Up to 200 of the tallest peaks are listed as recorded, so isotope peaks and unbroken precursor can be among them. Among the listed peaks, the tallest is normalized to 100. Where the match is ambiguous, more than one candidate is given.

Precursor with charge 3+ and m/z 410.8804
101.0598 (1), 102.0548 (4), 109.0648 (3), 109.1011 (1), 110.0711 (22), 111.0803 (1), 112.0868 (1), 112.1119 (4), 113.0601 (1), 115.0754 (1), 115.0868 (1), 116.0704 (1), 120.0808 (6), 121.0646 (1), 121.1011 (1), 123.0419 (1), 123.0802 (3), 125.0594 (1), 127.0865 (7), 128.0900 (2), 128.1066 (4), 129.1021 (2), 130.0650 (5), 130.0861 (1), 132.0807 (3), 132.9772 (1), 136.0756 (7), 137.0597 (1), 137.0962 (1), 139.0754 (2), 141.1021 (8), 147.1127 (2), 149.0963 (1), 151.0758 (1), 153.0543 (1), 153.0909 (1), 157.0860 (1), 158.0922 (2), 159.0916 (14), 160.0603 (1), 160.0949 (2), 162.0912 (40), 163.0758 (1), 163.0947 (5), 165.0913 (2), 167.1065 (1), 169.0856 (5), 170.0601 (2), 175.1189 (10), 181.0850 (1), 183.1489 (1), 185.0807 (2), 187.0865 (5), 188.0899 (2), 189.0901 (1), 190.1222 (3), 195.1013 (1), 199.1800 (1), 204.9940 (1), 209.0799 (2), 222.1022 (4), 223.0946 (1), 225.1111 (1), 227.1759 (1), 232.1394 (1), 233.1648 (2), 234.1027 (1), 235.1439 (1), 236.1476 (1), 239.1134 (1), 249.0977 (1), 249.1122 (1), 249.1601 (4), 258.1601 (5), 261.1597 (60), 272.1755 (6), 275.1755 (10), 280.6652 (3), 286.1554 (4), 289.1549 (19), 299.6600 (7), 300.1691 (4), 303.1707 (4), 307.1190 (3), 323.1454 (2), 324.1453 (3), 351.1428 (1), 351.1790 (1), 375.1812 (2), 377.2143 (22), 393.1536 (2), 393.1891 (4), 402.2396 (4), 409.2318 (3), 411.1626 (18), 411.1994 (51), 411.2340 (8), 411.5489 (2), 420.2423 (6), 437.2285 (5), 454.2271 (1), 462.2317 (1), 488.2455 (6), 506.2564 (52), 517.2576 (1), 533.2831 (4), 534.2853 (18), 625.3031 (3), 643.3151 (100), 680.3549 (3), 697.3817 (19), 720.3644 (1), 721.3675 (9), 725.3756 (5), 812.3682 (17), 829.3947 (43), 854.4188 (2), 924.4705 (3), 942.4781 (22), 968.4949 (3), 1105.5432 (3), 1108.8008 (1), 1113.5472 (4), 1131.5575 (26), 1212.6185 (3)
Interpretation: [Delta:H(2)C(2)]-VYLWHETTR [80%]
Fragment matches:
* 102.0548 = immonium E
* 110.0711 = immonium H
* 112.0868 = immonium R-NH3
* 136.0756 = immonium Y
* 158.0922 = y1-NH3
* 159.0916 = immonium W
* 160.0949 = immonium W isotope
* 175.1189 = y1
* 261.1597 = a2
* 272.1755 = LW-CO internal
* 289.1549 = b2
* 300.1691 = LW internal
* 324.1453 = WH internal
* 377.2143 = y3
* 402.2396 = b3
* 437.2285 = LWH internal
* 488.2455 = y4-H2O
* 506.2564 = y4
* 625.3031 = y5-H2O
* 643.3151 = y5
* 697.3817 = a5
* 725.3756 = b5
* 812.3682 = y6-NH3
* 829.3947 = y6
* 854.4188 = b6
* 924.4705 = y7-H2O
* 942.4781 = y7
* 1105.5432 = y8

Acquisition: Organism of origin: Nicotiana benthamiana. Sample conditions: material: leaf nuclear fractions and isolated Cajal bodies; extract: fluorescence-activated sorted nuclei and particles, crosslink reversed; method: label-free, Orbitrap Exploris 480, top20 HCD; pooled peak list. The digesting enzyme was trypsin. Multiply charged fragments may be listed at their singly charged m/z, since the data were charge-deconvoluted.